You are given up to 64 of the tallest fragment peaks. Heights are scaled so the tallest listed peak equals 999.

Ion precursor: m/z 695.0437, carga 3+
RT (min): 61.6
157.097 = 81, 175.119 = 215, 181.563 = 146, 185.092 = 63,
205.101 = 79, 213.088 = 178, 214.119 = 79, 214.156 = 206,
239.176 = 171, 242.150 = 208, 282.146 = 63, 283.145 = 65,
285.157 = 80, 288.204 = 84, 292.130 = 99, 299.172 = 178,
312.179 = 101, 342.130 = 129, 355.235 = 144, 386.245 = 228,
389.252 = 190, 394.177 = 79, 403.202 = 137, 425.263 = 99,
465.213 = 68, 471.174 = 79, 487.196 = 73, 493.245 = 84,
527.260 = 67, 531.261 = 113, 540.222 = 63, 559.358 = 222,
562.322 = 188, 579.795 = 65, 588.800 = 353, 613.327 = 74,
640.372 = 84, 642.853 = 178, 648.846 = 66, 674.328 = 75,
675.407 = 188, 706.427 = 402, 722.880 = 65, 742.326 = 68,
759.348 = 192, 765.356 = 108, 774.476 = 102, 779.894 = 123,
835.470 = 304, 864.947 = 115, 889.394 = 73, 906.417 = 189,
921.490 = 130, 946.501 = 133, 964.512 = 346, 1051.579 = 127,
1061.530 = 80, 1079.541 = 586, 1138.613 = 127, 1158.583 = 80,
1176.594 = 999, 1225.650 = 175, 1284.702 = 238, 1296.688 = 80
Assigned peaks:
175.119: y1 +R
312.179: y2 +H
425.263: y3 +L
562.322: y4 +H
675.407: y5 +L
774.476: y6 +V
1051.579: y9 +GGY
1138.613: y10 +S
1225.650: y11 +S
613.327: y11^2+
1296.688: y12 +A
648.846: y12^2+
779.894: y14^2+ +DF
864.947: y15^2+ +K(+42.01)
921.490: y16^2+ +L
242.150: b2 +K(+42.01)A
355.235: b3 +L
640.372: b5 +K(+42.01)D
214.156: a2
Ranking:
1) K(+42.01)ALK(+42.01)DFASSGGYVLHLHR (confidence 90%)
Mods: acetylation on K1 and acetylation on K4
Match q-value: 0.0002
Source protein: Pentafunctional AROM polypeptide (ARO1, P08566)
Species: Saccharomyces cerevisiae
Measured neutral mass: 2082.109 Da
Residues whose order the peaks leave open: K1-A2, G10-Y12

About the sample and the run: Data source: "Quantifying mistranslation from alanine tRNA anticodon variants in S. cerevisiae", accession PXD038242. Organism of origin: Saccharomyces cerevisiae. Protease: trypsin. Fragmentation: HCD; instrument: Orbitrap Eclipse.